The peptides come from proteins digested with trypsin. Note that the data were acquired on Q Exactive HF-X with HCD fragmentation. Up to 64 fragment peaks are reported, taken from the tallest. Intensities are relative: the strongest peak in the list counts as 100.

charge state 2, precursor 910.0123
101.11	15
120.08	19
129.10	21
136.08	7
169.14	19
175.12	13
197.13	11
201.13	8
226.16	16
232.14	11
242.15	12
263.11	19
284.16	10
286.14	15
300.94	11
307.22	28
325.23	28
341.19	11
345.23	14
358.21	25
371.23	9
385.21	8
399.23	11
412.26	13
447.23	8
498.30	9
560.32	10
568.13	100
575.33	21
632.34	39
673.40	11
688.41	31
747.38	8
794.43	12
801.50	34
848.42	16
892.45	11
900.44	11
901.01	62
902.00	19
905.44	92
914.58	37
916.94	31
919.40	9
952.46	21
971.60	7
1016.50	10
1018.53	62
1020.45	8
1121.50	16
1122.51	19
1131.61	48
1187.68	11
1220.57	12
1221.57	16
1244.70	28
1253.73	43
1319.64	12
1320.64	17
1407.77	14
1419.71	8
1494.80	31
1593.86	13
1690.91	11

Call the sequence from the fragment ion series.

Precursor m/z 910.0123 at 2+ works out to 1818.010 Da neutral mass.

Stepping through the y ions from the C-terminus, beginning from water plus a proton (19.018):
y1 175.12: +156.10 = R
y2 232.14: +57.02 = G
y3 345.23: +113.09 = L/I
y? 632.34: +287.11 = a gap that fits T + W (order open)
y? 747.38: +115.04 = D
y? 848.42: +101.04 = T
y? 905.44: +57.02 = G
y? 1018.53: +113.09 = L/I
y? 1131.61: +113.08 = L/I
y? 1244.70: +113.09 = L/I
y? 1407.77: +163.07 = Y
y? 1494.80: +87.03 = S
y? 1593.86: +99.06 = V
y? 1690.91: +97.05 = P
Mass difference, last y ion to MH+: 128.11 = K

Reading the b ions from the N-terminus, with a proton (1.007) as the start:
b2 226.16: +225.15 = a gap that fits K + P (order open)
b3 325.23: +99.07 = V
b4 412.26: +87.03 = S
b5 575.33: +163.07 = Y
b6 688.41: +113.08 = L/I
b7 801.50: +113.09 = L/I
b8 914.58: +113.08 = L/I
b9 971.60: +57.02 = G
b11 1187.68: +216.08 = a gap that fits C + L/I, or D + T, or E + S (order open)

Sequence with mass gaps: KPVSYLLLGTD<287.11>LGR. Any L could be I.

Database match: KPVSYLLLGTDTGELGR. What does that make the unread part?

The gap of 287.11 is TGE, calculated 287.112.
The peptide's calculated mass is 1817.989 Da.

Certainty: 99%
Fragment assignments: 175.12 [y1], 232.14 [y2], 345.23 [y3], 632.34 [y6], 747.38 [y7], 848.42 [y8], 905.44 [y9], 1018.53 [y10], 1131.61 [y11], 1244.70 [y12], 1407.77 [y13], 1494.80 [y14], 1593.86 [y15], 1690.91 [y16], 226.16 [b2], 325.23 [b3], 412.26 [b4], 575.33 [b5], 688.41 [b6], 801.50 [b7], 914.58 [b8], 971.60 [b9], 1187.68 [b11], 307.22 [b3-H2O], 101.11 [a1], 901.01 [parent-H2O++], 169.14 [internal PV-CO], 197.13 [internal PV], 284.16 [internal PVS], 447.23 [internal PVSY], 560.32 [internal PVSYL], 673.40 [internal PVSYLL], 136.08 [Imm-Y]